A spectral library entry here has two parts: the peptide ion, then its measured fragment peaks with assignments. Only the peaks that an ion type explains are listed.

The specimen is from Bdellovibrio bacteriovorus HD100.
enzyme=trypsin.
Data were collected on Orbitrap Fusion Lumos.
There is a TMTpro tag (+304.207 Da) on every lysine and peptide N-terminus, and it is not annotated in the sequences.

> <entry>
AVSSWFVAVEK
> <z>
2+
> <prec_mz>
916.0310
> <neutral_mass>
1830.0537
mz:305.21, intensity:17, ann:tag ion
mz:348.26, intensity:17, ann:a1
mz:376.25, intensity:92, ann:b1
mz:451.32, intensity:58, ann:y1
mz:475.32, intensity:59, ann:b2
mz:562.35, intensity:55, ann:b3
mz:580.36, intensity:71, ann:y2
mz:631.37, intensity:35, ann:b4-H2O
mz:649.39, intensity:45, ann:b4
mz:679.43, intensity:49, ann:y3
mz:750.47, intensity:62, ann:y4
mz:807.47, intensity:32, ann:a5
mz:835.47, intensity:48, ann:b5
mz:849.53, intensity:34, ann:y5
mz:907.03, intensity:16, ann:parent-H2O++
mz:954.54, intensity:14, ann:a6
mz:982.53, intensity:100, ann:b6
mz:996.61, intensity:28, ann:y6
mz:1081.60, intensity:86, ann:b7
mz:1152.63, intensity:59, ann:b8
mz:1182.69, intensity:26, ann:y7
mz:1251.71, intensity:27, ann:b9
mz:1269.72, intensity:18, ann:y8
mz:1356.75, intensity:17, ann:y9
Match confidence: 0.99

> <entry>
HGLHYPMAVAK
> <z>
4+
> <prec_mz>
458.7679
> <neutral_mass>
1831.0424
mz:110.07, intensity:41, ann:H immonium
mz:305.22, intensity:29, ann:tag ion
mz:375.22, intensity:100, ann:b4++
mz:447.75, intensity:13, ann:b5-H2O++
mz:451.32, intensity:92, ann:y1
mz:456.75, intensity:80, ann:b5++
mz:505.28, intensity:38, ann:b6++
mz:522.36, intensity:74, ann:y2
mz:570.80, intensity:36, ann:b7++
mz:606.32, intensity:15, ann:b8++
mz:612.38, intensity:22, ann:b3
mz:749.44, intensity:22, ann:b4
mz:912.50, intensity:19, ann:b5
Match confidence: 0.99

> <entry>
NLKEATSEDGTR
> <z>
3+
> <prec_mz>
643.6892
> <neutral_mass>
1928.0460
mz:305.22, intensity:12, ann:tag ion
mz:316.16, intensity:4, ann:y3-NH3
mz:333.19, intensity:100, ann:y3
mz:419.26, intensity:11, ann:b1
mz:448.22, intensity:17, ann:y4
mz:482.83, intensity:12, ann:b3++
mz:532.34, intensity:4, ann:b2
mz:547.35, intensity:24, ann:b4++
mz:582.86, intensity:9, ann:b5++
mz:633.39, intensity:7, ann:b6++
mz:637.69, intensity:8, ann:parent-H2O+++
mz:638.02, intensity:14, ann:parent-NH3+++
mz:699.36, intensity:5, ann:y10++
mz:741.43, intensity:9, ann:b8++
mz:755.91, intensity:7, ann:y11++
mz:765.33, intensity:9, ann:y7
mz:798.94, intensity:31, ann:b9++
mz:836.38, intensity:17, ann:y8
mz:965.42, intensity:10, ann:y9
Match confidence: 0.99

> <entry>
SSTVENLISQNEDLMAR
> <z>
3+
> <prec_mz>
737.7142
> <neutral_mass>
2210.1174
mz:175.12, intensity:19, ann:y1
mz:226.08, intensity:25, ann:EN-H2O internal
mz:229.12, intensity:8, ann:VE internal
mz:244.09, intensity:10, ann:EN internal
mz:359.12, intensity:8, ann:NED internal
mz:377.20, intensity:12, ann:y3
mz:392.25, intensity:9, ann:b1
mz:490.28, intensity:34, ann:y4
mz:562.32, intensity:25, ann:b3-H2O
mz:580.33, intensity:58, ann:b3
mz:605.31, intensity:10, ann:y5
mz:661.38, intensity:10, ann:b4-H2O
mz:679.39, intensity:78, ann:b4
mz:734.35, intensity:14, ann:y6
mz:780.45, intensity:8, ann:a5
mz:808.44, intensity:66, ann:b5
mz:848.39, intensity:27, ann:y7
mz:922.48, intensity:75, ann:b6
mz:959.43, intensity:12, ann:y8-NH3
mz:976.45, intensity:9, ann:y8
mz:1035.56, intensity:27, ann:b7
mz:1046.46, intensity:12, ann:y9-NH3
mz:1063.48, intensity:100, ann:y9
mz:1176.57, intensity:25, ann:y10
mz:1177.57, intensity:31, ann:y10 iso1
Match confidence: 0.99